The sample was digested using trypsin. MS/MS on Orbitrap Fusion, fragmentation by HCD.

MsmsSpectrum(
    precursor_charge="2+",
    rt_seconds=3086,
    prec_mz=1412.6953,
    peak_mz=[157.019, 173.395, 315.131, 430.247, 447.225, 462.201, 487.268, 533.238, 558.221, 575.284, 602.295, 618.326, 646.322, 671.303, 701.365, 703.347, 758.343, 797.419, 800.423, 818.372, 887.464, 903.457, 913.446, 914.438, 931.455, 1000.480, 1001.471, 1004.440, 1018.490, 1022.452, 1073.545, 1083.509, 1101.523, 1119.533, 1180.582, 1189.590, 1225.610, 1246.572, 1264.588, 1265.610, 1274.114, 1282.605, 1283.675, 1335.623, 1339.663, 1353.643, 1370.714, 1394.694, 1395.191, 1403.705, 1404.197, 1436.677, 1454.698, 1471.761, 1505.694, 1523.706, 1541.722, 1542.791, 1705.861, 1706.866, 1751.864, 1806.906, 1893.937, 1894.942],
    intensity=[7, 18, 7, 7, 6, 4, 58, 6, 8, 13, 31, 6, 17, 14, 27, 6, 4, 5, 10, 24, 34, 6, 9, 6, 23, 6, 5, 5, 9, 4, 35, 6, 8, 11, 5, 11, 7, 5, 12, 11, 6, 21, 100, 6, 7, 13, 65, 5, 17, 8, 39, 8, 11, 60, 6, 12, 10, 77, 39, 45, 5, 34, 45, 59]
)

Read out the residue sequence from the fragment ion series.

The neutral mass is 2823.376 Da for the 2+ precursor at m/z 1412.6953.

y fragments, read from the C-terminus, starting with one water and one proton (19.018):
y(n) 430.247: +411.229 = a stretch of undetermined residues
y(n) 487.268: +57.021 = G
y(n) 602.295: +115.027 = D
y(n) 701.365: +99.070 = V
y(n) 800.423: +99.058 = V
y(n) 887.464: +87.041 = S
y(n) 1073.545: +186.081 = W
y(n) 1283.675: +210.130 = a gap that may be L/I + P (this step gives no order)
y(n) 1370.714: +87.039 = S
y(n) 1471.761: +101.047 = T
y(n) 1542.791: +71.030 = A
y(n) 1705.861: +163.070 = Y
y(n) 1806.906: +101.045 = T
y(n) 1893.937: +87.031 = S
Whole peptide (MH+) minus the last y ion: 930.45 = a stretch of undetermined residues

b series (read from the N-terminus; start 1.007, a proton):
b(n) 447.225: +446.218 = a stretch of undetermined residues
b(n) 575.284: +128.059 = Q
b(n) 646.322: +71.038 = A
b(n) 703.347: +57.025 = G
b(n) 818.372: +115.025 = D
b(n) 931.455: +113.083 = L/I
b(n) 1018.490: +87.035 = S
b(n) 1119.533: +101.043 = T
b(n) 1282.605: +163.072 = Y
b(n) 1353.643: +71.038 = A
b(n) 1454.698: +101.055 = T
b(n) 1541.722: +87.024 = S
b(n) 1751.864: +210.142 = a gap that may be L/I + P (this step gives no order)

Result: [446.218 Da]QAGDLSTYATS[210.142 Da]WSVVDG[411.229 Da], incomplete where a mass is shown. L is written for L/I.

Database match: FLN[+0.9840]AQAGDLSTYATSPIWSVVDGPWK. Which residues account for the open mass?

FLN[+0.9840]A weighs 446.217, for the gap of 446.218.
PI weighs 210.137, for the gap of 210.142.
PWK weighs 411.227, for the gap of 411.229.
Its calculated mass is 2823.376 Da, and the precursor gives 2823.376.

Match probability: 0.90
Marked peaks: N[+0.9840]AQ internal 315.131; y3 430.247; b4 447.225; y4 487.268; b5 575.284; y5 602.295; a6 618.326; b6 646.322; y6 701.365; b7 703.347; y7 800.423; b8 818.372; y8 887.464; a9 903.457; b9-H2O 913.446; b9-NH3 914.438; b9 931.455; b10-H2O 1000.480; b10-NH3 1001.471; b10 1018.490; y9 1073.545; b11-H2O 1101.523; b11 1119.533; y22-H2O^2 1180.582; y22^2 1189.590; b12-H2O 1264.588; y24-NH3^2 1274.114; b12 1282.605; y11 1283.675; b13-H2O 1335.623; b13 1353.643; y12 1370.714; precursor-H2O^2 1403.705; precursor-NH3^2 1404.197; b14-H2O 1436.677; b14 1454.698; y13 1471.761; b15-H2O 1523.706; b15 1541.722; y14 1542.791; y15 1705.861; y15 isotope 1706.866; b17 1751.864; y16 1806.906; y17 1893.937; y17 isotope 1894.942